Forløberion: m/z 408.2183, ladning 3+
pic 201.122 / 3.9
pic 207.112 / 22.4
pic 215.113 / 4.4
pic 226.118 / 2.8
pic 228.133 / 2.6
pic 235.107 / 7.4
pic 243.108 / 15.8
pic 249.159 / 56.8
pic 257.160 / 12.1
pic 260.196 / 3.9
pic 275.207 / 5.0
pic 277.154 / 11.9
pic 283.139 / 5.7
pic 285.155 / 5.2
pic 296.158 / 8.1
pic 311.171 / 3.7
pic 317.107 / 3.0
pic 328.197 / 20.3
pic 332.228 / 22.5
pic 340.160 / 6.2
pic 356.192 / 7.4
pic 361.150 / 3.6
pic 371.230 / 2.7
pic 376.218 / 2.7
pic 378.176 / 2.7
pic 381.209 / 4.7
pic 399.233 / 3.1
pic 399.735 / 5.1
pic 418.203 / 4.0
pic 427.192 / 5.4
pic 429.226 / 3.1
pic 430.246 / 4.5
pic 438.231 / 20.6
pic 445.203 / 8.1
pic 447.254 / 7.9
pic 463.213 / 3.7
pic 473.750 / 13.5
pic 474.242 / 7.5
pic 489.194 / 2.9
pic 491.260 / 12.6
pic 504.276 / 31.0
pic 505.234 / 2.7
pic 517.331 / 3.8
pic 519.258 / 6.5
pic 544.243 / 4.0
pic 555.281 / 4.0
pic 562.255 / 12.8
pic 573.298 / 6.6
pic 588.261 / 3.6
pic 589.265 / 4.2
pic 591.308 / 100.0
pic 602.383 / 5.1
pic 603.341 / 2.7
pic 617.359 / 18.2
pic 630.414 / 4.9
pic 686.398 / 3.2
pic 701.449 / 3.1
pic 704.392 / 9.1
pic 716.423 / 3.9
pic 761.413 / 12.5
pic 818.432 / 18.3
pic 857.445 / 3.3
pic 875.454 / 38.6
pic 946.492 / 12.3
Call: LQTTFIYVTH
Certainty: 0.85
Competing matches: something unlisted, 0.15
Mass error: -5.1 ppm
Share of listed intensity explained: 26%
Measured neutral mass: 1221.633 Da
Order not shown by the fragments: T3-F5, V8-H10
What each peak is:
591.31	b5
491.26	y8(2+)
761.41	y6-H2O
704.39	b6
356.19	y3
573.30	b5-H2O
519.26	y4
381.21	y6-H2O(2+)
555.28	y9(2+)
686.40	b6-H2O
376.22	internal IYV

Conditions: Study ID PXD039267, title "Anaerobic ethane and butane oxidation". Sample details: organism: enrichment culture dominated by Candidatus Alkanivorans nitratireducens; material: enrichment culture cells; treatment: butane and nitrate; time: Phase 2 (nitrite reduction after nitrate depletion); setting: anaerobic bioreactor. Digest: trypsin. Spectra were recorded on Q Exactive using HCD fragmentation.